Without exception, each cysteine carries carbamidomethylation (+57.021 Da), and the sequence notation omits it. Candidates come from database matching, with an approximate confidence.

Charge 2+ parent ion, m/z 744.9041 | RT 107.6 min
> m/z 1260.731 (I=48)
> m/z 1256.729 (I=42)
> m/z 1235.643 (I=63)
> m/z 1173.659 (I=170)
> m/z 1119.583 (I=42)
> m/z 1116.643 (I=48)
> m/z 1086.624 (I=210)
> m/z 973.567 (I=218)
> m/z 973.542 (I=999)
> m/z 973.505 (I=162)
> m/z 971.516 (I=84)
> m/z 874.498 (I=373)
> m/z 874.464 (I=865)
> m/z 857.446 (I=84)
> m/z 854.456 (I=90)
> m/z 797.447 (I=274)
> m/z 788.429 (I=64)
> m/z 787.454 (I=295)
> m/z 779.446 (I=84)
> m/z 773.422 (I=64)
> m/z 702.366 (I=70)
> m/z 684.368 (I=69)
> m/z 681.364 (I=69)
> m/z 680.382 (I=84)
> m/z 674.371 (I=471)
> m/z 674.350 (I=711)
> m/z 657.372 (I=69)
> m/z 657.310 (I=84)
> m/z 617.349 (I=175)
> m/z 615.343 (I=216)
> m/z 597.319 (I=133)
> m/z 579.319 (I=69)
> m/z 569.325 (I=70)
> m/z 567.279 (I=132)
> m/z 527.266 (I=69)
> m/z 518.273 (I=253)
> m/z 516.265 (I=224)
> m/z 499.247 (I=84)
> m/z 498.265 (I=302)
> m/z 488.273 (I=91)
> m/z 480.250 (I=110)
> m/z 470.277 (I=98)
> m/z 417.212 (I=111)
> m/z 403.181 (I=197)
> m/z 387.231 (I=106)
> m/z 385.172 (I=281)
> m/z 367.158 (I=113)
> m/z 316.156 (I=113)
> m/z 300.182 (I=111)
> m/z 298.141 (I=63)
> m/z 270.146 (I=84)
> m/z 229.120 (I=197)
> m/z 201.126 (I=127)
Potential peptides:
- DLSSIVSLGVTNQR (confidence 99%)
Chemical formula: C62H109N19O23
Monoisotopic mass: 1487.7944 Da
Mass error: -0.5 ppm
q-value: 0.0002
Species: Fasciola hepatica
Neutral mass: 1487.794 Da
Interpreted peaks:
518.27 y4+
674.35 y6+
787.45 y7+
874.46 y8+
973.54 y9+
1086.62 y10+
1173.66 y11+
229.12 b2+
316.16 b3+
403.18 b4+
516.27 b5+
615.34 b6+
702.37 b7+
857.45 y8-NH3+
298.14 b3-H2O+
385.17 b4-H2O+
498.27 b5-H2O+
597.32 b6-H2O+
684.37 b7-H2O+
797.45 b8-H2O+
854.46 b9-H2O+
201.13 a2+
488.27 a5+
674.37 a7+

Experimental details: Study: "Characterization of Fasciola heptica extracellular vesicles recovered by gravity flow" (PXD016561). The sample was obtained from Fasciola hepatica. Experimental condition: material: extracellular vesicles from excretory-secretory products; time: adult stage, 5 h culture; extract: gravity flow dialysis isolation. Digestion protease: trypsin.